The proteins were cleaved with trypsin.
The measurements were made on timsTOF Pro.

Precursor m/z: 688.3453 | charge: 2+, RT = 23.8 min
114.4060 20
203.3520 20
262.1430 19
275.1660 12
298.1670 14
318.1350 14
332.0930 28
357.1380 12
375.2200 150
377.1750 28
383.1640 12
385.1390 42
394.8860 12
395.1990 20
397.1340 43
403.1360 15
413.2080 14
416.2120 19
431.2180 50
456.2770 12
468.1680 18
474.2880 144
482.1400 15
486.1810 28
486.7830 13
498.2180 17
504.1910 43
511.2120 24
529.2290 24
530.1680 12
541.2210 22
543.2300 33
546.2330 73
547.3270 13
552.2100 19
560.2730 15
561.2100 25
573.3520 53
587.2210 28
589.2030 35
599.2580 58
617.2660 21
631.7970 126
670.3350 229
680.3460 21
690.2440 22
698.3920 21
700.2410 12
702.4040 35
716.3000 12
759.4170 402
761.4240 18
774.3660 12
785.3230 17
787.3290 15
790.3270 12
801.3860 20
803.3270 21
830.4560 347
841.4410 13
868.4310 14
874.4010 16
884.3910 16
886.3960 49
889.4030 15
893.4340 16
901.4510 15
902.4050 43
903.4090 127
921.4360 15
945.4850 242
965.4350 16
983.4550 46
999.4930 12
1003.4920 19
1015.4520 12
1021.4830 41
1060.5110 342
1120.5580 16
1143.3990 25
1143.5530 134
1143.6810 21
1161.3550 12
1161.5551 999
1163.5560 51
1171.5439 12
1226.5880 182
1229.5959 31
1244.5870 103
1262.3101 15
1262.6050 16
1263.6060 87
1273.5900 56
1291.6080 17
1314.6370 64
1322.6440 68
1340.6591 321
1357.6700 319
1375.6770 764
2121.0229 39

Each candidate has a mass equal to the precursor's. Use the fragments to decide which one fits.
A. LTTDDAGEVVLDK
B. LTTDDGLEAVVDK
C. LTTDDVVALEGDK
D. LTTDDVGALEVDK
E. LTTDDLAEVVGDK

A, peptide LTTDDAGEVVLDK. Matched ions (b and y): 18 for A, 10 for B, 10 for C, 10 for D and 10 for E.

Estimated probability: 99%
Ions assigned: {"y_11": 1161.5551, "precursor": 1375.6770, "y_7": 759.4170, "y_8": 830.4560, "y_10": 1060.5110, "y_9": 945.4850, "y_3": 375.2200, "y_4": 474.2880, "y_11-H2O": 1143.5530, "y_12²⁺": 631.7970, "y_12-H2O": 1244.5870, "b_5": 546.2330, "b_6-H2O": 599.2580, "y_5": 573.3520, "b_4": 431.2180, "b_10-H2O": 983.4550, "b_9": 902.4050, "y_6": 702.4040, "b_12": 1229.5959, "b_8": 803.3270, "b_6": 617.2660, "y_2": 262.1430, "b_8-H2O": 785.3230, "y_12": 1262.6050, "b_9-H2O": 884.3910, "b_4-H2O": 413.2080, "y_4-H2O": 456.2770}